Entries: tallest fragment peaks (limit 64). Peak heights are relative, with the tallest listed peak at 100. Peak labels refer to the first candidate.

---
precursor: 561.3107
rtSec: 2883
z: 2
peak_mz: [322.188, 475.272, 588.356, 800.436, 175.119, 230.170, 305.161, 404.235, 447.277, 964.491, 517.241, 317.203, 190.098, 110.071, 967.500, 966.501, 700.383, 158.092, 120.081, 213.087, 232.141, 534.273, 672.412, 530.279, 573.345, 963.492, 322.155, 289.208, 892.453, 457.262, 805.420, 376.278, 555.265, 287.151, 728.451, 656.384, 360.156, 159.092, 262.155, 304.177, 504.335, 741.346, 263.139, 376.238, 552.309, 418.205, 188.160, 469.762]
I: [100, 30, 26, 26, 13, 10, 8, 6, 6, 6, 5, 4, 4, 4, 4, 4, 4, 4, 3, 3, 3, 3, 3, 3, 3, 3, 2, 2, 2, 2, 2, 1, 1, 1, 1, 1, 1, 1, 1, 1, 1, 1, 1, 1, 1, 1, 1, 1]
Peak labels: 175.119: y1, 322.188: y2, 534.273: y4, 805.420: y7, 317.203: b1, 404.235: b2, 475.272: b3, 588.356: b4, 800.436: b6, 158.092: y1-17, 304.177: y2-18, 305.161: y2-17, 517.241: y4-17, 700.383: y6-18, 457.262: b3-18, 289.208: a1, 376.238: a2, 447.277: a3, 552.309: parent-18^2, 213.087: PD internal, 360.156: PDF internal, 120.081: imm. F, 230.170: cleaved tag
Proposed sequence: (tmt)-SSAIPDFR (secure)
Modified residues: a TMT 6/10/11-plex tag on the N-terminus
Mass error: -1.0 ppm
Bond coverage: 6 of 7
Residues the ladder does not order: P5-D6

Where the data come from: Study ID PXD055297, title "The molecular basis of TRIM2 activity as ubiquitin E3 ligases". The study covers Homo sapiens and Mus musculus. Protease used: trypsin. MS/MS fragmentation: HCD.